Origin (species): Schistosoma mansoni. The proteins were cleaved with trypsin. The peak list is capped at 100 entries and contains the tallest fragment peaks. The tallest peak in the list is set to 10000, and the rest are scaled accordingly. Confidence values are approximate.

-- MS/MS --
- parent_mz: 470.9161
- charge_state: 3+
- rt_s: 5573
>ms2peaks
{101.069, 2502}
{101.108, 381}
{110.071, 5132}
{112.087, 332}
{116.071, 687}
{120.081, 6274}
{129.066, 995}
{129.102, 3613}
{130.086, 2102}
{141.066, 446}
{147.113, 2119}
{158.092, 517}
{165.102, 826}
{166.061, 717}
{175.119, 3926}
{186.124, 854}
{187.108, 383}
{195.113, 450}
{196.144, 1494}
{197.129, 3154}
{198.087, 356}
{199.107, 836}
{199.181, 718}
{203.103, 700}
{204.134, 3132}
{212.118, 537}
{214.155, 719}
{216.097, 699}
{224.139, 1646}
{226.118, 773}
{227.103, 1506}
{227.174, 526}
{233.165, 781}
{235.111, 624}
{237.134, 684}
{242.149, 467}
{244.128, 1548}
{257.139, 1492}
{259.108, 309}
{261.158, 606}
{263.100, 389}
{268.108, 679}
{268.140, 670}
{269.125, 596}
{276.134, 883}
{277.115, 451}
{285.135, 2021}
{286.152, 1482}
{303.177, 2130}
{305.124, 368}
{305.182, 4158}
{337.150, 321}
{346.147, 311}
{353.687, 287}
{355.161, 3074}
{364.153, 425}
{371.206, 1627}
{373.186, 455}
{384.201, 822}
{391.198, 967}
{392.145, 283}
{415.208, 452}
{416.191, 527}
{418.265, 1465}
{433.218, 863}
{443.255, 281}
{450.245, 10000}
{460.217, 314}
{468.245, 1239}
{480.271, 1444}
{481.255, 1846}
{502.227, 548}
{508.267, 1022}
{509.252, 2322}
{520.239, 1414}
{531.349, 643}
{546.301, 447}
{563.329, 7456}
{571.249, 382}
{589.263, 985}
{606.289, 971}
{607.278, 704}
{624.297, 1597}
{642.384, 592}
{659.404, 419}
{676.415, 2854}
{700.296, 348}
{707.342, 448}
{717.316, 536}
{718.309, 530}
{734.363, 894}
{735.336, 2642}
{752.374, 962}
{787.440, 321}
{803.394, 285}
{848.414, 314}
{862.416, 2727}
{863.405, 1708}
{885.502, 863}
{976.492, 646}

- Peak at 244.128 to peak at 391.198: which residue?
  Gap of 147.070 observed, consistent with residue mass 147.068 for phenylalanine (F).

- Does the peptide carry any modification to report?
  No modifications to list.

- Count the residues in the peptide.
  11 residues.

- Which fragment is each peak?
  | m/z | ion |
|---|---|
| 175.119 | y1 |
| 303.177 | y2 |
| 450.245 | y3 |
| 563.329 | y4 |
| 676.415 | y5 |
| 244.128 | b2 |
| 391.198 | b3 |
| 520.239 | b4 |
| 607.278 | b5 |
| 735.336 | b6 |
| 848.414 | b7 |
| 481.255 | b8++ |
| 158.092 | y1-NH3 |
| 286.152 | y2-NH3 |
| 433.218 | y3-NH3 |
| 546.301 | y4-NH3 |
| 787.440 | y6-NH3 |
| 226.118 | b2-H2O |
| 227.103 | b2-NH3 |
| 373.186 | b3-H2O |
| 502.227 | b4-H2O |
| 589.263 | b5-H2O |
| 717.316 | b6-H2O |
| 718.309 | b6-NH3 |
| 101.108 | a1 |
| 392.145 | internal DFE |
| 101.069 | Imm-Q |
| 112.087 | Imm-R-NH3 |
| 120.081 | Imm-F |

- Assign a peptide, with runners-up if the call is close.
  KDFESQLLFQR (prob. 99%)
Probably co-isolated: QLFHPEQLITGK/3 at m/z 470.92, with y1 147.113, y2 204.134, b2 242.149, y3 305.182, y4 418.265, y5 531.349, y6 659.404, b6 752.374, y8 885.502